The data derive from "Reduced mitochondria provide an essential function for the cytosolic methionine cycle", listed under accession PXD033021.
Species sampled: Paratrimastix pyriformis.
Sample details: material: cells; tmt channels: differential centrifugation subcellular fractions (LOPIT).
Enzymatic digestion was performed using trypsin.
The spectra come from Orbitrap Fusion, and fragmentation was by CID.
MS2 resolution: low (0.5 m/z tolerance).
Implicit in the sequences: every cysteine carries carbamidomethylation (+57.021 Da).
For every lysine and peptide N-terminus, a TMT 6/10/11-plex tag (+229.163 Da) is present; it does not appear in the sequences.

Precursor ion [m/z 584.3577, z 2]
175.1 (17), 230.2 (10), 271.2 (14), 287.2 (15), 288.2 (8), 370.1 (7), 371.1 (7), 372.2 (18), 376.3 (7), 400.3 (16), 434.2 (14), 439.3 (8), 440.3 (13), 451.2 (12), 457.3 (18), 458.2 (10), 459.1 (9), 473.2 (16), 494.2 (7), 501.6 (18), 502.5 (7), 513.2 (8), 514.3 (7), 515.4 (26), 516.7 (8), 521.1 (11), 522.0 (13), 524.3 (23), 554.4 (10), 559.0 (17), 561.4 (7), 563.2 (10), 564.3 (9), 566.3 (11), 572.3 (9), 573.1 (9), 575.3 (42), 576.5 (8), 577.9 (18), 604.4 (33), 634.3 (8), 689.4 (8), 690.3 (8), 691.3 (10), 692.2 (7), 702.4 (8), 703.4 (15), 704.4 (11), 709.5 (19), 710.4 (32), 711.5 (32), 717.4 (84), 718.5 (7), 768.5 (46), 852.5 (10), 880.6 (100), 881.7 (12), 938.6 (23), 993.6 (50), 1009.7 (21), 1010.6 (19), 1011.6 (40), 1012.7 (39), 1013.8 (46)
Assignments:
175.1 y(1)
288.2 y(2)
451.2 y(3)
768.5 y(6)
287.2 b(1)
400.3 b(2)
457.3 b(3)
604.4 b(4)
717.4 b(5)
880.6 b(6)
993.6 b(7)
271.2 y(2)-NH3
434.2 y(3)-NH3
439.3 b(3)-H2O
689.4 a(5)
852.5 a(6)
575.3 parent-H2O++
718.5 b(5) isotope
881.7 b(6) isotope
Top candidate: GIGFLYLR
ID confidence: 0.99
Molecular formula: C54[13C]4H91N12[15N]O12 | Calculated monoisotopic mass: 1166.7015 Da | Backbone bonds with an ion: 7 of 7 | Source protein: Pre-mRNA-splicing factor 38 (PAPYR_4069, A0ABQ8UTC3) | Position in protein: 181-188 | Order taken from the database: none